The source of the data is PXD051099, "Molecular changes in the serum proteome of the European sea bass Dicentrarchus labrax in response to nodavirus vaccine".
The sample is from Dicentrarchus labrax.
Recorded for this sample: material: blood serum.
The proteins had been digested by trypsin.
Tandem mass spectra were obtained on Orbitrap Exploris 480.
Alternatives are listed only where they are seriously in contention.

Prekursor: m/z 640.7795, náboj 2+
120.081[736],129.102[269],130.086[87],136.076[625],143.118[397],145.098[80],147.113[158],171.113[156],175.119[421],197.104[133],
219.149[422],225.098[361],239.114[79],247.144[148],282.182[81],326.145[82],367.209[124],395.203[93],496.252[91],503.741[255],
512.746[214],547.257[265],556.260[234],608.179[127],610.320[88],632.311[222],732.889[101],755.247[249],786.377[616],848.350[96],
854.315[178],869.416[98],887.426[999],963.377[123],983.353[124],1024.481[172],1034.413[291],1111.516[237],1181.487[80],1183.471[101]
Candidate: VFADYEDYMK - 99%
Chemical formula: C59H81N11O19S
Precursor mass error: +1.1 ppm
Intensity explained: 32%
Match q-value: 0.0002
Measured neutral mass: 1279.544 Da
Order not shown by the fragments: Y5-M9
Explained peaks:
* 120.081 = immonium F
* 136.076 = immonium Y
* 219.149 = a2+
* 1034.413 = y8+
* 129.102 = y1-H2O+
* 147.113 = y1+
* 247.144 = b2+
* 963.377 = y7+
* 848.350 = y6+
* 130.086 = y1-NH3+
* 1181.487 = y9+